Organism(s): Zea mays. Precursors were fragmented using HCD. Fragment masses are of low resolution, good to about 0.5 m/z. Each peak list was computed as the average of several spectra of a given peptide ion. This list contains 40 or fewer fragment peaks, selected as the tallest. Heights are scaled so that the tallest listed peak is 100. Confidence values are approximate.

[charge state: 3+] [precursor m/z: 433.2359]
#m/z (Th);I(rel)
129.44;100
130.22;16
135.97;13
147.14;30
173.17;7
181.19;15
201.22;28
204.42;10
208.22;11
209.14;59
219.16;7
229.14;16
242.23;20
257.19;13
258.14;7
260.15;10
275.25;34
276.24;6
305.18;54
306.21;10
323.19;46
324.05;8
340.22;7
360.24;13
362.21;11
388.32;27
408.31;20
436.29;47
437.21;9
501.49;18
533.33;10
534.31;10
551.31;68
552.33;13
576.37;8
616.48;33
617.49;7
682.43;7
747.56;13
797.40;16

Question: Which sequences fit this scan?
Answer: HANIDMDIIKK - very high, 99%

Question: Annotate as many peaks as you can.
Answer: 147.14: y1 | 275.25: y2 | 388.32: y3 | 501.49: y4 | 616.48: y5 | 747.56: y6 | 209.14: b2 | 323.19: b3 | 436.29: b4 | 551.31: b5 | 682.43: b6 | 797.40: b7 | 576.37: b10 2+ | 257.19: y2-H2O | 305.18: b3-H2O | 533.33: b5-H2O | 534.31: b5-NH3 | 181.19: a2 | 408.31: a4 | 437.21: b4 M+1 | 552.33: b5 M+1 | 617.49: y5 M+1

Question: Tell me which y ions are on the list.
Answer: y1, y2, y3, y4, y5 and y6.

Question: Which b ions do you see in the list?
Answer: b2, b3, b4, b5, b6, b7 and b10.